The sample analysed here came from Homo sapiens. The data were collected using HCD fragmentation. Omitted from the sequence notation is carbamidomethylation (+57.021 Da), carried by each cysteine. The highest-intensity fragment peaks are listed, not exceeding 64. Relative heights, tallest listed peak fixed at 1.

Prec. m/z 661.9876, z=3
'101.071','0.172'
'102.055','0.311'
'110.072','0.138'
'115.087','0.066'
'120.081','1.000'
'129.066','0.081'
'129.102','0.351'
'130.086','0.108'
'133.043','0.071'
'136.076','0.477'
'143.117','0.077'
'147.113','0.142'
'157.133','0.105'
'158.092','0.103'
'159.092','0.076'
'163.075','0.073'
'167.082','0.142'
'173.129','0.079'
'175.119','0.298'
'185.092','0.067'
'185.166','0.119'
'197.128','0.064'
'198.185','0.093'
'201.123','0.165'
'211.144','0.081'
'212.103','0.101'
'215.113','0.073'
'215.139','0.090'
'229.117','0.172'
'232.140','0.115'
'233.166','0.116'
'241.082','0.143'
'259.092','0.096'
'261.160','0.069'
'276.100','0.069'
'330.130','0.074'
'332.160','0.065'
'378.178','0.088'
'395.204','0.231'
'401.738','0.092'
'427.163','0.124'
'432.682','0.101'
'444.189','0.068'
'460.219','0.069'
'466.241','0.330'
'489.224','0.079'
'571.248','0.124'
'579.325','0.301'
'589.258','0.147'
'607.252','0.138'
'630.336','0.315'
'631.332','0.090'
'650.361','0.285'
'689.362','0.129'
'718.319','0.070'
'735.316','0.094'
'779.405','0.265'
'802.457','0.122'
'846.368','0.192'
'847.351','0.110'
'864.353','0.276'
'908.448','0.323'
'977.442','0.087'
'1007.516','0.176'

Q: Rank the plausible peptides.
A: QM(+15.99)PAYQELVEEAIAYGR
P(correct): 0.99

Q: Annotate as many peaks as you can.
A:
a1 101.071
E immonium 102.055
Y immonium 136.076
y1-NH3 158.092
y1 175.119
int. VE-CO 201.123
b2-CH4SO 212.103
y2-NH3 215.113
int. VE 229.117
y2 232.140
int. EE-H2O 241.082
int. EE 259.092
b2 276.100
int. EEA 330.130
int. PAY 332.160
y3-NH3 378.178
y3 395.204
b4-NH3 427.163
b4 444.189
int. PAYQ 460.219
y4 466.241
y5 579.325
int. PAYQE 589.258
b5 607.252
y6 650.361
b6 735.316
y7 779.405
b7 864.353
y8 908.448
b8 977.442
y9 1007.516

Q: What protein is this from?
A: Transaldolase (TALDO1, P37837), residues 54 to 70.